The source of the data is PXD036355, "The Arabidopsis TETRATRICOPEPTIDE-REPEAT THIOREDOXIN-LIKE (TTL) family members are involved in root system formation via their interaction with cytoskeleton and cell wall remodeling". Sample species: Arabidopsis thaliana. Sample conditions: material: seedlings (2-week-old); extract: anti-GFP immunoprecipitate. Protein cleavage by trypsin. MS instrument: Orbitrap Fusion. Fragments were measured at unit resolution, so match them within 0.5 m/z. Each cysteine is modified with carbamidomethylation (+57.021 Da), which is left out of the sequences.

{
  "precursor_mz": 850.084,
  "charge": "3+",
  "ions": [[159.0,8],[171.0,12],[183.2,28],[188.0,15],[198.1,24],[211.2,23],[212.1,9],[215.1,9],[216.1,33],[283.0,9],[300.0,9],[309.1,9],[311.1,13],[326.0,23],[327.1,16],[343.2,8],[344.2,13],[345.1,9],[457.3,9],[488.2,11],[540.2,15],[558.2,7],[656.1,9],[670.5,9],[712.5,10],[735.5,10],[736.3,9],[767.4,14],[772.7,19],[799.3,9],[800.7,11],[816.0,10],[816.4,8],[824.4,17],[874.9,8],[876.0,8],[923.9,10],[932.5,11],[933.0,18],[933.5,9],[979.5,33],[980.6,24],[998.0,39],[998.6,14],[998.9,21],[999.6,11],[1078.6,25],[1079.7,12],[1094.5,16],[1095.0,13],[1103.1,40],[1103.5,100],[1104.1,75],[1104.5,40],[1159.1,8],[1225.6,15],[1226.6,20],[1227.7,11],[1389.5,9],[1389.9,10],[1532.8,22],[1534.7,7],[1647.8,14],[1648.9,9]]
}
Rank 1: NTQPIMN[Deamidated]TN[Deamidated]GSYFVYSKLNVQK (highly likely, 85%); or NTQPIMN[Deamidated]TNGSYFVYSKLNVQ[Deamidated]K (less likely, 5%)
Positional isomers that this scan does not fully resolve.
Modified residues: deamidation on N7 and deamidation on N9 | Bond coverage: 12 of 21 | Observed mass: 2547.230 Da
Identified fragments for the leading candidate: 188.0 (a2), 198.1 (b2-H2O), 216.1 (b2), 326.0 (b3-H2O), 343.2 (b6^2), 344.2 (b3), 488.2 (y4), 816.4 (y7), 824.4 (y14^2), 874.9 (y15^2), 932.5 (y16^2), 979.5 (y8), 980.6 (y8 M+1), 998.0 (y17^2), 1078.6 (y9), 1079.7 (y9 M+1), 1103.5 (y19^2), 1225.6 (y10), 1532.8 (y13), 1647.8 (y14), 1648.9 (y14 M+1)